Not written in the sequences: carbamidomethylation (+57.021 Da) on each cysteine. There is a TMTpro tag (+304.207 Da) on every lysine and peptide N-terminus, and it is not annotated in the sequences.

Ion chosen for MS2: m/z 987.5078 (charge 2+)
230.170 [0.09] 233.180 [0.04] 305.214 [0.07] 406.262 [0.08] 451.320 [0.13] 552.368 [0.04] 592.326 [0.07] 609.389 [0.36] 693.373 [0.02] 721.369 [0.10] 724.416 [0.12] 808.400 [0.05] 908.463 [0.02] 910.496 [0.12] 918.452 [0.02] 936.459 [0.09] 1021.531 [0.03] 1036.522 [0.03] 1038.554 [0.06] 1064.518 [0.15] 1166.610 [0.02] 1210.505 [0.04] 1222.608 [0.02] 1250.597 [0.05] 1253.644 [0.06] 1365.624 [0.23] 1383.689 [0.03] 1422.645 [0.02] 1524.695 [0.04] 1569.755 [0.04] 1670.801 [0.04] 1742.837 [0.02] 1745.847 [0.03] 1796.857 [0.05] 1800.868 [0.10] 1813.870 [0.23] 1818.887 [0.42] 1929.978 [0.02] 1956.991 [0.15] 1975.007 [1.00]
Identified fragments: 305.214 is tag ion; 406.262 is b1; 451.320 is y1; 552.368 is y2; 592.326 is b3; 609.389 is y3; 693.373 is a4; 721.369 is b4; 724.416 is y4; 808.400 is b5; 908.463 is a6; 910.496 is y5; 918.452 is b6-H2O; 936.459 is b6; 1021.531 is y6-NH3; 1036.522 is a7; 1038.554 is y6; 1064.518 is b7; 1166.610 is y7; 1222.608 is a8; 1250.597 is b8; 1253.644 is y8; 1365.624 is b9; 1422.645 is b10
Top candidate: TGEESQQWDGTK, probability 0.99
PTMs: only the fixed ones; Chemical formula: C72[13C]14H134N18[15N]4O30; Theoretical neutral mass: 1972.9987 Da; Mass error: +1.2 ppm; Matched intensity: 46%; Bond coverage: 10 of 11; Taxon: Python bivittatus; Measured neutral mass: 1973.001 Da; Order not shown by the fragments: G2-E3

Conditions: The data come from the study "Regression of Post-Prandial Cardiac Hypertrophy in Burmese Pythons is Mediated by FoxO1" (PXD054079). In terms of species, the sample is from Python bivittatus. The sample: material: heart ventricle tissue; mixed: pooled feeding timepoints (TMT multiplex). Cleaved with trypsin. Spectra from Q Exactive HF-X. Multiply charged fragments may be listed at their singly charged m/z, since the data were charge-deconvoluted.